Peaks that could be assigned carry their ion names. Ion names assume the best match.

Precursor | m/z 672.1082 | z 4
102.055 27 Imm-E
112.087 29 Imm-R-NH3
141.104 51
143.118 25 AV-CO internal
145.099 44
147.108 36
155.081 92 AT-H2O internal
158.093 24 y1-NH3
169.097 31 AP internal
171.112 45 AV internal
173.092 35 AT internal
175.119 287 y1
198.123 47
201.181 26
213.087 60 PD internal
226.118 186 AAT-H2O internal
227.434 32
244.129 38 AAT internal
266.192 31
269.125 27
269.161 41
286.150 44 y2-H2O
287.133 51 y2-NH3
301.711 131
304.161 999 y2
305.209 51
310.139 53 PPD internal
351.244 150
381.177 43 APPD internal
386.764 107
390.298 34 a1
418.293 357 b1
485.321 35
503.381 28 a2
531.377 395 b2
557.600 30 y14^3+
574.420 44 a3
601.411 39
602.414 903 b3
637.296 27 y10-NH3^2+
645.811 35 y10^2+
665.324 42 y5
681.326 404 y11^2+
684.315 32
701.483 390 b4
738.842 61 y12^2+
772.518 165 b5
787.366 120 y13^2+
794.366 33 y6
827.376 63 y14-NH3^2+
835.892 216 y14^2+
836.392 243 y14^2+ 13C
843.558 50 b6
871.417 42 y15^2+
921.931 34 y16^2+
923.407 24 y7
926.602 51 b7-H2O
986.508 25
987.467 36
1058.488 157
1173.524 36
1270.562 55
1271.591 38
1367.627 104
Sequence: (itraq8)-LLAVAATAPPDAPNREEVFDER (prob. 99%)
Molecular formula: C111[13C]7H189N32[15N]O38
Monoisotopic mass: 2684.4076 Da
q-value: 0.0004
Precursor neutral mass: 2684.404 Da
Order not fixed by the main ion series: P13-R15, V18-D20

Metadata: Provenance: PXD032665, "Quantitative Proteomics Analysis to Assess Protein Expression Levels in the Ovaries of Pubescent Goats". Material from Capra hircus was analysed. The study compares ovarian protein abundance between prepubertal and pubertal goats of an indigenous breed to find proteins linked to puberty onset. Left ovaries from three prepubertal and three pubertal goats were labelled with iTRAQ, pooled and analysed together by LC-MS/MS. Enzymatic digestion was performed using trypsin. Instrument: Q Exactive HF.